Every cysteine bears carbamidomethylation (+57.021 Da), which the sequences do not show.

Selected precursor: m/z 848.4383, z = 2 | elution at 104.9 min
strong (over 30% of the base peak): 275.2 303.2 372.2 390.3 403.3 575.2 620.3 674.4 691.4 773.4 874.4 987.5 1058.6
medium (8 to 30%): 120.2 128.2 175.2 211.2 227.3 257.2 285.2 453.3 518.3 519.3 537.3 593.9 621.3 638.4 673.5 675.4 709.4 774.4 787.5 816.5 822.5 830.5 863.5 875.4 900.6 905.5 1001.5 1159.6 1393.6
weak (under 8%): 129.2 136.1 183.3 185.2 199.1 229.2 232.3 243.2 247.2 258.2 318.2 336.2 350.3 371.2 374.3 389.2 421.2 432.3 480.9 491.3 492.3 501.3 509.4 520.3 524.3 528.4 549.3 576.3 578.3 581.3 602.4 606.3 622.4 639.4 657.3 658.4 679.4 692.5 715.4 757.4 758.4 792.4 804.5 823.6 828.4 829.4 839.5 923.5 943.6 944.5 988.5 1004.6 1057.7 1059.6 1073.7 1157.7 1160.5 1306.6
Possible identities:
#1 (+42.01)-IFSFTALTVVGDGNGR | leaning
Peak assignments: y7+ at 674.4; y9+ at 874.4; y6+ at 575.2; b6-H2O+ at 691.4; a2+ at 275.2; y10+ at 987.5; y4+ at 403.3; b5-H2O+ at 620.3; b3-H2O+ at 372.2; b2+ at 303.2; y11+ at 1058.6; y8+ at 773.4; b3+ at 390.3; y12+ at 1159.6; b5+ at 638.4; a1+ at 128.2; b2-H2O+ at 285.2; b8-H2O+ at 905.5; b4-H2O+ at 519.3; b6+ at 709.4; imm(F) at 120.2; b4+ at 537.3; y14+ at 1393.6; y9+ isotope at 875.4; y1+ at 175.2; y5+ at 518.3; y7+ isotope at 675.4; b7+ at 822.5; b5-H2O+ isotope at 621.3; y8+ isotope at 774.4; y10+ isotope at 988.5; y7-NH3+ at 657.3; b5+ isotope at 639.4; b9-H2O+ at 1004.6; y11+ isotope at 1059.6; y12+ isotope at 1160.5; b6-H2O+ isotope at 692.5; y13+ at 1306.6; b7-H2O+ at 804.5; precursor-H2O++ at 839.5; a4+ at 509.4; y5-NH3+ at 501.3; y2+ at 232.3; b7+ isotope at 823.6; b8+ at 923.5; y6+ isotope at 576.3

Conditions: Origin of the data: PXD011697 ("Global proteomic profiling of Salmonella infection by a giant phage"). Material from Salmonella phage SPN3US was analysed. The sample: material: cells; medium: M9CA medium with glucose. The peptides result from digestion with trypsin. The spectra were recorded on Orbitrap Fusion Lumos. Expect fragment mass errors of up to 0.5 m/z.